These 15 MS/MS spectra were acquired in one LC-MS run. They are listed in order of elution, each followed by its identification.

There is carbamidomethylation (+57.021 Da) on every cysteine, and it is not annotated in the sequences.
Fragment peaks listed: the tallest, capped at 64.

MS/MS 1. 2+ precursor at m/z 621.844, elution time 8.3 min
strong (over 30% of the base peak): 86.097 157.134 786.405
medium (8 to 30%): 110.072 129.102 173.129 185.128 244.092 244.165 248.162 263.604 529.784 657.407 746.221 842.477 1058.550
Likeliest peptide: IADTGQGRPVTK, probability 0.90
Monoisotopic mass: 1241.6728 Da
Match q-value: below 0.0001
Protein match: G domain-containing protein (MXAN_6616, Q1CXY9)
Location: 47-58
Order taken from the database: I1-A2, D3-T4, G5-Q6, G7-V10, T11-K12
Ion assignments:
ion	m/z
imm L/I	86.10
a2	157.13
b2	185.13
y8	842.48
y6	657.41
y10	1058.55
y2	248.16
y10²⁺	529.78
y1-H2O	129.10

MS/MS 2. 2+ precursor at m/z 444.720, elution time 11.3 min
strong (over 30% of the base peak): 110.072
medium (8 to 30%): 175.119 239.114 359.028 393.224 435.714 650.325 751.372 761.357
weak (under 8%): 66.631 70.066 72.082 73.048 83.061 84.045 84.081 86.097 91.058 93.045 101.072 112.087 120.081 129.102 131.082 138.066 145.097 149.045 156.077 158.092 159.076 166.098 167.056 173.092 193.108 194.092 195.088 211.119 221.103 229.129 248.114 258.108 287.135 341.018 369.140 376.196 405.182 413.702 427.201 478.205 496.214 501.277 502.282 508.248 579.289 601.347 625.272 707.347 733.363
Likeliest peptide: HTAADFAR, probability 0.99
Monoisotopic mass: 887.4250 Da
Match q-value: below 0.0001
Protein match: Uncharacterized protein (MXAN_4289, Q1D4F9)
Location: 396-403
Order taken from the database: F6-A7
Ion assignments:
ion	m/z
imm H	110.07
p-H2O²⁺	435.71
y7	751.37
y6	650.33
y3	393.22
b2	239.11
y1	175.12
a2	211.12
y5	579.29
y1-NH3	158.09
imm F	120.08
y2-NH3	229.13
y4	508.25
b2-H2O	221.10
b5-H2O	478.21
imm R-NH3	112.09
int(TA)	173.09
y7-H2O	733.36
int(TA-CO)	145.10
b6-H2O	625.27
int(AAD)	258.11
b5	496.21

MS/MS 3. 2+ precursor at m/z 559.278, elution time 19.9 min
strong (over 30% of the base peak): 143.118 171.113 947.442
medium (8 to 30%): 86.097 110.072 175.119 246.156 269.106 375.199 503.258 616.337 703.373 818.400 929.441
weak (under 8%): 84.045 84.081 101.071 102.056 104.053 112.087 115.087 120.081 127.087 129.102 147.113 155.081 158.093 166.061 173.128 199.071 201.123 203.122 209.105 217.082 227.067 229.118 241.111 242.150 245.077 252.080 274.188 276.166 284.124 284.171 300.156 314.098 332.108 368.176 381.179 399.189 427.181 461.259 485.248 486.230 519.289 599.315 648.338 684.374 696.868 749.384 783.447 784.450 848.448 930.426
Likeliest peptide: AVEDSIQEAR, probability 0.99
Monoisotopic mass: 1116.5411 Da
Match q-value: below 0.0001
Protein match: Thioredoxin domain protein (MXAN_6602, Q1CY02)
Location: 167-176
Order taken from the database: A1-V2
Ion assignments:
ion	m/z
a2	143.12
y8	947.44
b2	171.11
y7	818.40
y6	703.37
imm L/I	86.10
y4	503.26
y1	175.12
y2	246.16
y3	375.20
y5	616.34
imm E	102.06
y4-NH3	486.23
int(SI)	201.12
int(ED)	245.08
imm E-H2O	84.05
b3	300.16
y5-NH3	599.32
int(SI-CO)	173.13
y1-NH3	158.09
int(VE)	229.12
int(EDS-H2O)	314.10
imm Q	101.07
int(IQ)	242.15
int(ED-H2O)	227.07
imm R-NH3	112.09
y4-H2O	485.25
int(ED-CO)	217.08
int(EDS)	332.11

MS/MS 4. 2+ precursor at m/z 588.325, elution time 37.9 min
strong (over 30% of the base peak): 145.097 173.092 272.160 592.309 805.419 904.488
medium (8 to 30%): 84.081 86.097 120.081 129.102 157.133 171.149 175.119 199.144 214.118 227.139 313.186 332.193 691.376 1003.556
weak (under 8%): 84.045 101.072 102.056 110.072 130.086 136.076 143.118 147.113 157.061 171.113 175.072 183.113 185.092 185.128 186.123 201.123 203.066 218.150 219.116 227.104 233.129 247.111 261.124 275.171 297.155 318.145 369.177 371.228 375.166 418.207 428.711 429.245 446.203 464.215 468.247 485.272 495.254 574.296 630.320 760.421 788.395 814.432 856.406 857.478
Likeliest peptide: TAVVNVPYGGAK, probability 0.99
Monoisotopic mass: 1174.6346 Da
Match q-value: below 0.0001
Protein match: Glutamate dehydrogenase (gdhA, Q1D013)
Location: 91-102
Order taken from the database: T1-A2
Ion assignments:
ion	m/z
b2	173.09
y6	592.31
a2	145.10
b3	272.16
y8	805.42
y9	904.49
int(VV-CO)	171.15
y7	691.38
y4	332.19
y1-H2O	129.10
int(VN)	214.12
int(VVN)	313.19
int(VV)	199.14
y10	1003.56
imm K-NH3	84.08
int(PYGGA)	446.20
y1	147.11
int(VN-CO)	186.12
int(AV-CO)	143.12
y3	275.17
y2	218.15
y5	495.25
imm Y	136.08
y1-NH3	130.09
b5-NH3	468.25
int(AV)	171.11
b4	371.23
int(PY)	261.12
int(PY-CO)	233.13
y2-NH3	201.12
y8-NH3	788.40
int(PYGG)	375.17
b5	485.27
int(PYG)	318.15

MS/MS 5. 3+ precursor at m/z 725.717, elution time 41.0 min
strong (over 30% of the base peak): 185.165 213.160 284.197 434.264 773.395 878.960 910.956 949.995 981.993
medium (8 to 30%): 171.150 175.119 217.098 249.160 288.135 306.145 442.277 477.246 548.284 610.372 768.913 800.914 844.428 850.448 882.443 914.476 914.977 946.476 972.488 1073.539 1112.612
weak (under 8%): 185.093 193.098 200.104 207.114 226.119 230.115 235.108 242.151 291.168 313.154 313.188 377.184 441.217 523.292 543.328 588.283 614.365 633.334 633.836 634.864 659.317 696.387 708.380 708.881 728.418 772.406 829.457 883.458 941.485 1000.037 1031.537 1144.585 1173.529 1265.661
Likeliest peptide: LVAAGYGQM[Oxidation]RPVSTNATPLGR, probability 0.99
Monoisotopic mass: 2174.1266 Da
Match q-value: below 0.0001
Protein match: Chemotaxis MotB protein (MXAN_7037, Q1CWS3)
Location: 230-250
Order taken from the database: P11-S13, P18-L19
Ion assignments:
ion	m/z
a2	185.17
y19²⁺	981.99
b2	213.16
y19-CH4SO²⁺	950.00
y17-CH4SO²⁺	878.96
y17²⁺	910.96
b3	284.20
y18²⁺	946.48
b19²⁺	972.49
y15²⁺	800.91
y15-CH4SO²⁺	768.91
y18-CH4SO²⁺ M+1	914.98
y1	175.12
y4	442.28
y18-CH4SO²⁺	914.48
y16²⁺	882.44
y16-CH4SO²⁺	850.45
y11	1112.61
y11-NH3²⁺	548.28
y5	543.33
int(AAG)	200.10
int(VAA)	242.15
y7	728.42
y6	614.37
y20²⁺	1031.54
y14²⁺	772.41
y12²⁺	634.86
y8	829.46
y13²⁺	708.38
Probable second peptide in the scan: FSAATGAAPQAWGSK, charge 2, m/z 725.36; its peaks: b2 235.11, y3 291.17, b3 306.15, b4 377.18, y4 477.25, y7 773.40, y8 844.43, y11 1073.54

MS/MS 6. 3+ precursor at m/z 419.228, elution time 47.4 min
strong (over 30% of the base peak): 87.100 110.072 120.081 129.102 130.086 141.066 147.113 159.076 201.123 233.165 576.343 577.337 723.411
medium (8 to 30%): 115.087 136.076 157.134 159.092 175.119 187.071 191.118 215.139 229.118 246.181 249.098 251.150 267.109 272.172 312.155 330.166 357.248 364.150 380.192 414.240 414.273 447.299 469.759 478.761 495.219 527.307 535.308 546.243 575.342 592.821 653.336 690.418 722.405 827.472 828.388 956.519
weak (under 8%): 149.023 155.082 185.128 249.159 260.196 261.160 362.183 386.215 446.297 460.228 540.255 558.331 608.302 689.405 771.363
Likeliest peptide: ADIEHLYGPLK, probability 0.99
Monoisotopic mass: 1254.6608 Da
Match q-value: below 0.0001
Protein match: Thioester reductase (TE) domain-containing protein (MXAN_5389, Q1D1D7)
Location: 170-180
Order taken from the database: none
Ion assignments:
ion	m/z
y1	147.11
imm H	110.07
y1-H2O	129.10
y1-NH3	130.09
y5	577.34
a2	159.08
y6	690.42
b2	187.07
y7²⁺	414.24
imm Y	136.08
int(IEH)	380.19
y7	827.47
y4	414.27
y8-H2O²⁺	469.76
y10²⁺	592.82
int(DIEH)	495.22
y8	956.52
y3	357.25
y8²⁺	478.76
y9²⁺	535.31
int(IEH-H2O)	362.18
y2	260.20

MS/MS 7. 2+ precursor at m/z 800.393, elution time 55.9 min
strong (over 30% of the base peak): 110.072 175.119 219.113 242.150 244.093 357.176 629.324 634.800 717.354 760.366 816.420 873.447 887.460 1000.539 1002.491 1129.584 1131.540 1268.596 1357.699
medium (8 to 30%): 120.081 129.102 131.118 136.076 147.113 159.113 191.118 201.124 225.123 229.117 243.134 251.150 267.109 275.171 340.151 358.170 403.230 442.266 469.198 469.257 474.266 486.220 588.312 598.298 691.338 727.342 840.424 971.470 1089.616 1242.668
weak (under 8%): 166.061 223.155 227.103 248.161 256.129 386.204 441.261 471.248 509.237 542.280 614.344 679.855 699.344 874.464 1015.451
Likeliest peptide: AFIHEELMPEVER, probability 0.99
Monoisotopic mass: 1598.7763 Da
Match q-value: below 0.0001
Protein match: Esterase (MXAN_6056, Q1CZI2)
Location: 146-158
Order taken from the database: A1-F2, P9-E10, V11-E12
Ion assignments:
ion	m/z
imm H	110.07
y9	1131.54
y10²⁺	634.80
y5	629.32
y8	1002.49
y1	175.12
y10	1268.60
y7	873.45
b2	219.11
y6	760.37
b4	469.26
y3	403.23
b5	598.30
int(EV)	229.12
int(EL-H2O)	225.12
b7	840.42
int(HE)	267.11
int(EL)	243.13
b6	727.34
y11²⁺	691.34
imm F	120.08
int(EV-CO)	201.12
a2	191.12
int(IH)	251.15
b8	971.47
a4	441.26
int(IH-CO)	223.16
int(IHEE)	509.24
a6	699.34
int(PE)	227.10
y3-NH3	386.20
Probable second peptide in the scan: IQDLELAVENAQGAK, charge 2, m/z 799.92; its peaks: y1 147.11, b2 242.15, y3 275.17, b3 357.18, y5 474.27, y6 588.31, y7 717.35, y8 816.42, y9 887.46, y10 1000.54, y11 1129.58, y12 1242.67, y13 1357.70

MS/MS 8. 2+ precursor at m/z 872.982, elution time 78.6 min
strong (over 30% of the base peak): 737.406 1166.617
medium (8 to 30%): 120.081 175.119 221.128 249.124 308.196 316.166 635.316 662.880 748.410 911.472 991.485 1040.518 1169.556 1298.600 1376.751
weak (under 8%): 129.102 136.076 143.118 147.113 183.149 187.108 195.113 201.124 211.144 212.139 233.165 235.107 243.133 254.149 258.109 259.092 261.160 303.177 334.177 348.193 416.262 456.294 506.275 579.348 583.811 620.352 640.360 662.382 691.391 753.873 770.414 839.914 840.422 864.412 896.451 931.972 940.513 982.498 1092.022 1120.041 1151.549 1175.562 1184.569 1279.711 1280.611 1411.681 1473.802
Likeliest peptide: GTLPPLPEGLGAGEAPLR, probability 0.90
Monoisotopic mass: 1743.9519 Da
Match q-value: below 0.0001
Protein match: 1-deoxy-D-xylulose-5-phosphate synthase (dxs, Q1D3G4)
Location: 435-452
Order taken from the database: G1-L3, P7-E8, G9-L10, G11-E14, A15-L17
Ion assignments:
ion	m/z
y15²⁺	737.41
y12	1166.62
y1	175.12
y14	1376.75
int(LPP)	308.20
y15	1473.80
b3-H2O	254.15
y12²⁺	583.81
y4	456.29
int(AGE)	258.11
y8	770.41
y10	940.51
b6	579.35
y13²⁺	640.36
y13	1279.71
Probable second peptide in the scan: VSFLEEEYGAGFIQR, charge 2, m/z 872.93; its peaks: b2 187.11, y2 303.18, b3 334.18, y3 416.26, y5 620.35, y6 691.39, y7 748.41, y8 911.47, y9 1040.52, y10 1169.56, y11 1298.60, y12 1411.68

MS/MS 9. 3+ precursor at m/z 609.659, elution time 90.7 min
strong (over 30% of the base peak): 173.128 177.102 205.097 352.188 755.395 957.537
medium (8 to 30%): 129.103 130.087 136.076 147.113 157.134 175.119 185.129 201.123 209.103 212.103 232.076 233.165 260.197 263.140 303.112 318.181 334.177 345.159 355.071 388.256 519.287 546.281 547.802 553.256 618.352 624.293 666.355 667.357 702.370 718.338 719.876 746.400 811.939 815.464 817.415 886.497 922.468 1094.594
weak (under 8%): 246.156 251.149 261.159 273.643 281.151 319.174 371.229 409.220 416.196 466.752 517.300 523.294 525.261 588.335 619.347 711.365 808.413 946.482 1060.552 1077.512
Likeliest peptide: GFIACALHAALNAEQLK, probability 0.99
Monoisotopic mass: 1825.9509 Da
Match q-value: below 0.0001
Order taken from the database: G1-F2, C5-L7, L11-N12
Ion assignments:
ion	m/z
a2	177.10
y14²⁺	755.40
b2	205.10
y9	957.54
y10	1094.59
y1-H2O	129.10
y13²⁺	719.88
y8	886.50
y15²⁺	811.94
y10²⁺	547.80
int(ACA)	303.11
y1	147.11
b3	318.18
y7	815.46
int(AC)	232.08
int(IA-CO)	157.13
y1-NH3	130.09
y2	260.20
int(IA)	185.13
int(HA)	209.10
int(FI-CO)	233.17
int(IAC)	345.16
y3	388.26
int(IACA)	416.20
y3-NH3	371.23
int(FI)	261.16
y5	588.34
int(LH)	251.15
y4	517.30
Probable second peptide in the scan: TVIPAHRDLLELMEATVHAYR, charge 4, m/z 609.58; its peaks: y1 175.12, b2 201.12, y3 409.22, y4 546.28, y6 746.40, y9 1077.51

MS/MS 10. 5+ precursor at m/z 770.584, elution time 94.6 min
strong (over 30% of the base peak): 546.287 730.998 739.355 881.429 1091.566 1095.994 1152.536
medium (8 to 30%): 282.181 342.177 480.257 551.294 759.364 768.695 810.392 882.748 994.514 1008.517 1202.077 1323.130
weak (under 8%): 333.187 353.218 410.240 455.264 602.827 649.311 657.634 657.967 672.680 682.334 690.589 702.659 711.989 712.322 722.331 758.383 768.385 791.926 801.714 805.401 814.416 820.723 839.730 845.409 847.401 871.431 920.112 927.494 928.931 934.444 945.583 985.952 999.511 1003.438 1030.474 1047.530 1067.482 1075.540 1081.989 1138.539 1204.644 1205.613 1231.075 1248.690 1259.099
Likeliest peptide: GKGGSMHIFDIEHHFYGGYGIVGGQIPLAAGMAFASR, probability 0.99
Monoisotopic mass: 3847.8715 Da
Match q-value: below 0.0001
Protein match: Pyruvate dehydrogenase E1 component subunit alpha (pdhA, Q1D8Y8)
Location: 113-149
Order taken from the database: G1-I8, F9-D10, I11-F15, A35-R37
Ion assignments:
ion	m/z
y11	1091.57
b20²⁺	1095.99
b21²⁺	1152.54
b20³⁺	731.00
y7	739.36
y9	881.43
y11²⁺	546.29
y8	810.39
int(PLA)	282.18
int(VGGQ)	342.18
y5	551.29
y4	480.26
y10	994.51
b21³⁺	768.70
b25²⁺	1323.13
b22²⁺	1202.08
y6	682.33
b18²⁺	985.95
b24²⁺	1259.10
b19²⁺	1067.48
int(PLAA)	353.22
b16²⁺	928.93
b15²⁺	847.40
b19³⁺ M+1	712.32
b22³⁺	801.71
y3	333.19
int(PLAAG)	410.24
b18³⁺ M+1	657.97
b23³⁺	820.72
y7-NH3	722.33
b26³⁺	920.11
b10	1030.47
y12	1204.64
b8	768.39
b18³⁺	657.63
y12²⁺	602.83
b24³⁺	839.73
b19³⁺	711.99

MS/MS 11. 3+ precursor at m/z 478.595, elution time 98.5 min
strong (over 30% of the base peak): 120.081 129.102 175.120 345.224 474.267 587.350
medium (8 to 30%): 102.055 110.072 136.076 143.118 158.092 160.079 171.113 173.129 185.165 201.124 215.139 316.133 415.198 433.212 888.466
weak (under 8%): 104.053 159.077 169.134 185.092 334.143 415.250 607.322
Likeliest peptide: MTTVIDSVLEGLR, probability 0.99
Monoisotopic mass: 1432.7596 Da
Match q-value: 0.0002
Protein match: adenosine deaminase (add, Q1DC52)
Location: 114-126
Order taken from the database: M1-T3, I5-V8, G11-L12
Ion assignments:
ion	m/z
y5	587.35
y4	474.27
y3	345.22
y1	175.12
b3-H2O	316.13
int(TV)	201.12
b4-H2O	415.20
int(TV-CO)	173.13
b4	433.21
y1-NH3	158.09
int(GL-CO)	143.12
int(GL)	171.11
imm E	102.06
b3	334.14
imm M	104.05

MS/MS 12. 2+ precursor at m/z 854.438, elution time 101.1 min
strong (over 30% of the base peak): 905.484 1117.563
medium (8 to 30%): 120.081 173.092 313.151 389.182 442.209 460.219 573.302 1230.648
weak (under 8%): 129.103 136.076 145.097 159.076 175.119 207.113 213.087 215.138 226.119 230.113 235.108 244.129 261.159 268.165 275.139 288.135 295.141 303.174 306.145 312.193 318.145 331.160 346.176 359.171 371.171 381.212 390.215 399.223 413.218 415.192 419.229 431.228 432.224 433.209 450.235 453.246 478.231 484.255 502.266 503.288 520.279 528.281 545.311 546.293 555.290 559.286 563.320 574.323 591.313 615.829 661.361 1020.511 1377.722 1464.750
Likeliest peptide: TAASFLPDPFSALSGAR, probability 0.99
Monoisotopic mass: 1706.8628 Da
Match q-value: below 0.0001
Protein match: Non-ribosomal peptide synthase (MXAN_4595, Q1D3L0)
Location: 837-853
Order taken from the database: T1-A2, P9-F10, S11-S14, G15-A16
Ion assignments:
ion	m/z
y11	1117.56
y9	905.48
y12	1230.65
b2	173.09
b5-H2O	460.22
b6-H2O	573.30
b4-H2O	313.15
imm F	120.08
b3	244.13
b5	478.23
int(ASF-H2O)	288.14
int(SF)	235.11
b4	331.16
y13	1377.72
y9²⁺	453.25
a2	145.10
int(ASF)	306.15
y1	175.12
y12²⁺	615.83
y10	1020.51
b6	591.31
y11²⁺	559.29
a5	450.24
y14	1464.75
a6	563.32
int(PD)	213.09
int(SF-CO)	207.11
int(AS)	159.08
y7	661.36
int(ASFL)	419.23
b3-H2O	226.12
int(FL)	261.16
int(AAS)	230.11
y3	303.17

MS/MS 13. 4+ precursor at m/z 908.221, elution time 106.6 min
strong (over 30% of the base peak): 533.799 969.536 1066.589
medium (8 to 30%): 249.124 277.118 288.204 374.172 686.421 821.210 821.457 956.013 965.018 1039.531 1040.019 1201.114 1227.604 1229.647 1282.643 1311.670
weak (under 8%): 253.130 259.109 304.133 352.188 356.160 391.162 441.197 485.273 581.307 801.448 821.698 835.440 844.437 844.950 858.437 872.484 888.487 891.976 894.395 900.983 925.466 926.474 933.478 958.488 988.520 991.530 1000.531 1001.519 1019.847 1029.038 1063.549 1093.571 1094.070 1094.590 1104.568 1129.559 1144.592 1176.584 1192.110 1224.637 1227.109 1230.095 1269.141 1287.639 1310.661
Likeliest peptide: EFPIPDPLREHITAALQAGETNYPPADGVLELR, probability 0.90
Monoisotopic mass: 3628.8526 Da
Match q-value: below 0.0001
Protein match: Aminotransferase, class I (MXAN_0531, Q1DEX3)
Location: 60-92
Order taken from the database: E1-F2, I4-A15, T21-N22, G28-E31, L32-R33
Ion assignments:
ion	m/z
y10	1066.59
y10²⁺	533.80
y9	969.54
y6	686.42
a2	249.12
b2	277.12
y2	288.20
b22²⁺	1201.11
y11	1229.65
b3	374.17
b17-H2O²⁺	956.01
b17²⁺	965.02
b23²⁺	1282.64
y9²⁺	485.27
b16²⁺	900.98
b20²⁺ M+1	1094.07
y7	801.45
b18²⁺	1000.53
b18-H2O²⁺	991.53
y8	872.48
b15²⁺	844.44
b16-H2O²⁺	891.98
b15-H2O²⁺	835.44
b20²⁺	1093.57
b2-H2O	259.11
b22-H2O²⁺	1192.11
b19²⁺	1029.04
b3-H2O	356.16

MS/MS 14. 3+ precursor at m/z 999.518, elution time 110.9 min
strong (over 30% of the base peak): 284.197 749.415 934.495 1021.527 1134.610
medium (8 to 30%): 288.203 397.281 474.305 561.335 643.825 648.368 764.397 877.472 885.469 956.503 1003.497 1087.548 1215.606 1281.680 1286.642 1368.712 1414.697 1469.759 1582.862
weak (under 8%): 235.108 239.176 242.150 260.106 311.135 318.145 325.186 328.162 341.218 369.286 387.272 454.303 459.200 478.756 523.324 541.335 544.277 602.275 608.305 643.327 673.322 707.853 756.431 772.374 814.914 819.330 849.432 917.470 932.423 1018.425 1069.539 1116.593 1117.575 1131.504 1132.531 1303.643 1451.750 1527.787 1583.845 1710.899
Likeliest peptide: LAVLGSSQEAMQAQLTSFLSGQTSSSVLR, probability 0.99
Monoisotopic mass: 2995.5284 Da
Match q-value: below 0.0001
Protein match: Polyketide synthase (MXAN_4292, Q1D4F6)
Location: 524-552
Order taken from the database: L1-V3, S7-Q8, L28-R29
Ion assignments:
ion	m/z
y10	1021.53
y9	934.50
y11	1134.61
b3	284.20
y7	749.42
y13	1368.71
y14	1469.76
y12	1281.68
y6	648.37
b10	956.50
y8	877.47
y2	288.20
y5	561.34
b9	885.47
b13	1286.64
b11	1087.55
b12	1215.61
y4	474.31
b14	1414.70
b4	397.28
int(QAQ)	328.16
a4	369.29
b8	756.43
y3	387.27
b6	541.34
int(MQ)	260.11
y11-H2O	1116.59
int(QL)	242.15
b5	454.30
int(MQAQ)	459.20
int(AVLG)	341.22
y11-NH3	1117.58
b6-H2O	523.32
int(SF)	235.11
y9-NH3	917.47
y14-H2O	1451.75
b15	1527.79
y16	1710.90
b11-H2O	1069.54

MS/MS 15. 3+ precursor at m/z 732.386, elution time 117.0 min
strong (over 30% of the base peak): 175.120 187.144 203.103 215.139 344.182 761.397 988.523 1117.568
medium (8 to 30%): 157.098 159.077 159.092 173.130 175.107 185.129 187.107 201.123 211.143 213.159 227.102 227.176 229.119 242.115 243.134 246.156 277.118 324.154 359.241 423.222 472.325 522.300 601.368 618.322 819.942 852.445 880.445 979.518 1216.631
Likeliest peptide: TLEVGGPPEVVENLCELLAR, probability 0.99
Monoisotopic mass: 2194.1304 Da
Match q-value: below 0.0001
Protein match: Uncharacterized protein (MXAN_4340, Q1D4B0)
Location: 265-284
Order taken from the database: T1-L2, V4-E9, N13-L14
Ion assignments:
ion	m/z
a2	187.14
y6	761.40
y1	175.12
b2	215.14
b3	344.18
y8	988.52
y9	1117.57
y3	359.24
y2	246.16
y4	472.33
int(EV-CO)	201.12
int(PE)	227.10
int(PPE)	324.15
y10	1216.63
b9	880.45
y5	601.37
int(LE)	243.13
int(VG)	157.10
b10	979.52
int(PPEV)	423.22
a9	852.45
int(EV)	229.12
int(LA)	185.13
int(LL)	227.18

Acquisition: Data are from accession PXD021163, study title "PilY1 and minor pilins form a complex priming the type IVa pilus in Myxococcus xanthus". The sample was sourced from Myxococcus xanthus DK 1622. Recorded for this sample: strain: DK1622 derivative. For digestion, trypsin was used. Acquisition was done on Q Exactive.